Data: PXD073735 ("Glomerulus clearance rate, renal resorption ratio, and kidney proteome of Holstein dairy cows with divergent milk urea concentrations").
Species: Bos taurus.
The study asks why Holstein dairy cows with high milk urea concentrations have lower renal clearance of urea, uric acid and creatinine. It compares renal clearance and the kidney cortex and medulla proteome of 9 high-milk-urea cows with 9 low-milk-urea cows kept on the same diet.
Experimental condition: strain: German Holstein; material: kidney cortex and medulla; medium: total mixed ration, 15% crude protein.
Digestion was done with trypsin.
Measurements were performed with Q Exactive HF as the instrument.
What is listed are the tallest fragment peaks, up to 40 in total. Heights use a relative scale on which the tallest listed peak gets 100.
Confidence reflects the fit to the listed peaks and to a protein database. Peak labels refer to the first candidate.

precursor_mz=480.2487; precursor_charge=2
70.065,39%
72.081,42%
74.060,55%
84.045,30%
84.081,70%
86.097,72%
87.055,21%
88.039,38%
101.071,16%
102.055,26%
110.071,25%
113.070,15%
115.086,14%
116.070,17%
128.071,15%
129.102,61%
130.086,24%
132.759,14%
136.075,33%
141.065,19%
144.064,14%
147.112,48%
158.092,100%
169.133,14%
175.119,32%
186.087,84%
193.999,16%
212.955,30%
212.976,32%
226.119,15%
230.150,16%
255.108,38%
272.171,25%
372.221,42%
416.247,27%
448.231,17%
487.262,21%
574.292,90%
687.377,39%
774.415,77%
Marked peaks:
  175.119 y1+ +R
  272.171 y2+ +P
  487.262 y4+ +QS
  574.292 y5+ +S
  687.377 y6+ +L
  774.415 y7+ +S
  186.087 b2+ +NA
  255.108 b3-H2O+
  87.055 a1+
  158.092 a2+
  70.065 imm. P
  84.045 imm. Q-NH3
  86.097 imm. L/I
  101.071 imm. Q
Putative peptide: NASLSQSPR
Estimated probability: 0.99
Modifications: none
Mass error: -0.4 ppm
Share of listed intensity explained: 48%
Cleavages seen: 6 of 8
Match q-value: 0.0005
Protein match: WD repeat-containing protein 91 (WDR91, Q2HJE1)
Location: 250-258
Precursor neutral mass: 958.483 Da
Order not shown by the fragments: N1-A2, Q6-S7